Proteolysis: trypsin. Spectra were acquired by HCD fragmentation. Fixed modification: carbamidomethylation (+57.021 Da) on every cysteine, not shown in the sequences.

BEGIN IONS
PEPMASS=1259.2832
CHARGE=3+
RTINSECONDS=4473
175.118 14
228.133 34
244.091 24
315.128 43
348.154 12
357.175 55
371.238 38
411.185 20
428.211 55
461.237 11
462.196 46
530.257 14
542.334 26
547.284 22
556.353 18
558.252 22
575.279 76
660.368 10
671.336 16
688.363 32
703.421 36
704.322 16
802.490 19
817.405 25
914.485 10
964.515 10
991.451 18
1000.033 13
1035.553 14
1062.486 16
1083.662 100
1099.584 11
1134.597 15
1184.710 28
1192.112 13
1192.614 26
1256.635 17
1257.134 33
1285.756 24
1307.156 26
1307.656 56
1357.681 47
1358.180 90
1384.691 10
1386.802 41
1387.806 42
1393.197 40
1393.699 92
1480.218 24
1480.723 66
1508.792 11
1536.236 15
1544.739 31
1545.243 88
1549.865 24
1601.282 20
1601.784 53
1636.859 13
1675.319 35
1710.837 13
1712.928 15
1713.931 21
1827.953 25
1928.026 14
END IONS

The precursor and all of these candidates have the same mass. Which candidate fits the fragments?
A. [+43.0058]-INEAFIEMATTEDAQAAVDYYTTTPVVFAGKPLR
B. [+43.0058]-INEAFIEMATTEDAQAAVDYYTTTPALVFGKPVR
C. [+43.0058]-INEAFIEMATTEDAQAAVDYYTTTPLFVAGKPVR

Candidate B. Matching b and y ions: 18 for A, 22 for B and 20 for C.

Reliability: 0.90
What each peak is:
y1 175.12
NEA internal 315.13
EAF internal 348.15
AAVD internal 357.18
y3 371.24
EAFI internal 461.24
NEAF internal 462.20
y10++ 542.33
y5 556.35
y6 703.42
y7 802.49
y16++ 914.49
b8 991.45
b9 1062.49
y10 1083.66
y21++ 1134.60
y11 1184.71
y22++ 1192.11
y22++ isotope 1192.61
y23++ 1256.64
y23++ isotope 1257.13
y12 1285.76
y24++ 1307.16
y24++ isotope 1307.66
y25++ 1357.68
y25++ isotope 1358.18
y26-NH3++ 1384.69
y13 1386.80
y13 isotope 1387.81
y26++ 1393.20
y26++ isotope 1393.70
y14 1549.87
y15 1712.93
y15 isotope 1713.93
y16 1827.95